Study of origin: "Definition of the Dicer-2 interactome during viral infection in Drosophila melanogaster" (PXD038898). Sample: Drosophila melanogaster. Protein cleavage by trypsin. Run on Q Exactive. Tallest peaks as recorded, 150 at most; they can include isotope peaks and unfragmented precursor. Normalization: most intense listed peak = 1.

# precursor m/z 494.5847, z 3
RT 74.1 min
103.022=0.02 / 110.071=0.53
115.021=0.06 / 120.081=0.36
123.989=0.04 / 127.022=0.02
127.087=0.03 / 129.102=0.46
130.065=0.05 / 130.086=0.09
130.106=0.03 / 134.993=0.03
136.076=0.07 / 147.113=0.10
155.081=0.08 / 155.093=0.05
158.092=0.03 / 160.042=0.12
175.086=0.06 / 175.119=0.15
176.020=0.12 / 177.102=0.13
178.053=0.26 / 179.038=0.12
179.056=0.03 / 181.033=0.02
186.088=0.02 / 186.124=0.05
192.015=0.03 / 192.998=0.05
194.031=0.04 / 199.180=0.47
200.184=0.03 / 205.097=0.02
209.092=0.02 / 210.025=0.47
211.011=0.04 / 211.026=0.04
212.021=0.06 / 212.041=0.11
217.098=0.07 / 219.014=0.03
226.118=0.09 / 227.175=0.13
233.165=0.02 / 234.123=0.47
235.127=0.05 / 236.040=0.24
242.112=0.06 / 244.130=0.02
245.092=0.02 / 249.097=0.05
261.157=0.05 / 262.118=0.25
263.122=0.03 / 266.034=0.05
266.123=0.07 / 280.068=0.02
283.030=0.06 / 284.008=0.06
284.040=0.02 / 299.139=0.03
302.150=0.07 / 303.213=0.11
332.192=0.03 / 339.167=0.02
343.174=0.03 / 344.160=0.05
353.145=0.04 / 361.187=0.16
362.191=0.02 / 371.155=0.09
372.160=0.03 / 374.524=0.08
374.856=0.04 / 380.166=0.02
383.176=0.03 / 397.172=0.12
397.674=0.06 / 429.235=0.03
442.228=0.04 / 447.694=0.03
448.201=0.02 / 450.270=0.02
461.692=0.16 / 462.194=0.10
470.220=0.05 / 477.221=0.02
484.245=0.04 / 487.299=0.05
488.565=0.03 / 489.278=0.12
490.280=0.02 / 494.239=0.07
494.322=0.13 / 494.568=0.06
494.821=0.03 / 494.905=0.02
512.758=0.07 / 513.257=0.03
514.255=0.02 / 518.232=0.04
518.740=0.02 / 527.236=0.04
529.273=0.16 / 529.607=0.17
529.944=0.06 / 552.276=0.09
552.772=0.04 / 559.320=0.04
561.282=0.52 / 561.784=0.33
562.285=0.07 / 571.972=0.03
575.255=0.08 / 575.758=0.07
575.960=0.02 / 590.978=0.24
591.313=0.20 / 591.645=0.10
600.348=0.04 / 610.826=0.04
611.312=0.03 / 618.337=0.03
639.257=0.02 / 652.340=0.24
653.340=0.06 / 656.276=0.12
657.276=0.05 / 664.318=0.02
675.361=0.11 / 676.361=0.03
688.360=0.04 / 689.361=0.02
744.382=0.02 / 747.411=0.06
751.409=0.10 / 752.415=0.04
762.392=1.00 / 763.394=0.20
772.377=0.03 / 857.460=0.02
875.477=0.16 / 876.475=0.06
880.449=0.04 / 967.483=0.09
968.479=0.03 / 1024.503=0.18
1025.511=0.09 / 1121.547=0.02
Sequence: NFVPGSEVYGEKR (confident, 99%)
Molecular formula: C66H100N18O21 | Theoretical neutral mass: 1480.7310 Da | Precursor mass error: +0.8 ppm | Backbone bonds with an ion: 10 of 12 | Protein: rRNA 2'-O-methyltransferase fibrillarin (Fib, Q9W1V3) | Residues: 135-147 | Taxon: Drosophila melanogaster | Precursor neutral mass: 1480.732 Da | Order taken from the database: N1-F2, G10-E11
Labelled peaks: 120.081 (imm. F); 136.076 (imm. Y); 158.092 (y1-NH3); 175.119 (y1); 234.123 (a2); 235.127 (a2 isotope); 242.112 (int(PGS)); 245.092 (b2-NH3); 262.118 (b2); 263.122 (b2 isotope); 303.213 (y2); 343.174 (b3-H2O); 344.160 (b3-NH3); 361.187 (b3); 362.191 (b3 isotope); 371.155 (int(PGSE)); 372.160 (int(PGSE) isotope); 374.524 (y10^3); 374.856 (y10^3 isotope); 484.245 (y8^2); 489.278 (y4); 490.280 (y4 isotope); 512.758 (y9^2); 513.257 (y9^2 isotope); 552.276 (y10-H2O^2); 561.282 (y10^2); 561.784 (y10^2 isotope); 562.285 (y10^2 2nd isotope); 652.340 (y5); 653.340 (y5 isotope); 751.409 (y6); 752.415 (y6 isotope); 880.449 (y7); 967.483 (y8); 968.479 (y8 isotope); 1024.503 (y9); 1025.511 (y9 isotope); 1121.547 (y10)
Likely interfering peptide: HQNFEHELNANK (3+), giving 147.113 (y1); 261.157 (y2); 266.123 (b2); 332.192 (y3); 380.166 (b3); 527.236 (b4); 559.320 (y5); 656.276 (b5); 688.360 (y6)